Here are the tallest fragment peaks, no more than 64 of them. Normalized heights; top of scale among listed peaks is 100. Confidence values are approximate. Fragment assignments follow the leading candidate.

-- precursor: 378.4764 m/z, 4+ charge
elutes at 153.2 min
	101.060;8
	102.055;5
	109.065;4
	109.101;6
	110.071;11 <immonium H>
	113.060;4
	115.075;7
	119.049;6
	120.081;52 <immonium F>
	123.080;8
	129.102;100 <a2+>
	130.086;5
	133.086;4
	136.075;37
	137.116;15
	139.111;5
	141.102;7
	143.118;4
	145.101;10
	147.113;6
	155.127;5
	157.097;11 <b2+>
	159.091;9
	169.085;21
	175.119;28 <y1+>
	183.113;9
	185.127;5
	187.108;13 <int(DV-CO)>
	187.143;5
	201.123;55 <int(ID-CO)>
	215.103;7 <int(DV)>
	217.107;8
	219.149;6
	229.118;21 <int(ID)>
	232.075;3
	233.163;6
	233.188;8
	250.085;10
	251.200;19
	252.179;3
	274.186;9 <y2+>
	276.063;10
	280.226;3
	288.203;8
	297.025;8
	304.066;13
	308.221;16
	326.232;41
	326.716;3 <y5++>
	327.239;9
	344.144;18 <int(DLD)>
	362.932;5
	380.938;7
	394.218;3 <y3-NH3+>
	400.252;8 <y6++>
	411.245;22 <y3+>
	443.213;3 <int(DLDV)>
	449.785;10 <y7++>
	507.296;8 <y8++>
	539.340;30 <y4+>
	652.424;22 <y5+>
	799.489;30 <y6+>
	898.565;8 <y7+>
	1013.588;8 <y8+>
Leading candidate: GVIDLDVFLKHVR (prob. 99%)
Modified residues: none
Elemental formula: C70H115N19O18
Monoisotopic mass: 1509.8667 Da
Precursor mass error: +6.4 ppm
Explained intensity: 56%
Measured neutral mass: 1509.876 Da

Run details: The sample was prepared from Homo sapiens. Conditions of this sample: material: breast tumour tissue (FFPE) spiked with super-SILAC mix. For digestion, trypsin was used. The technique used to fragment the peptides was HCD.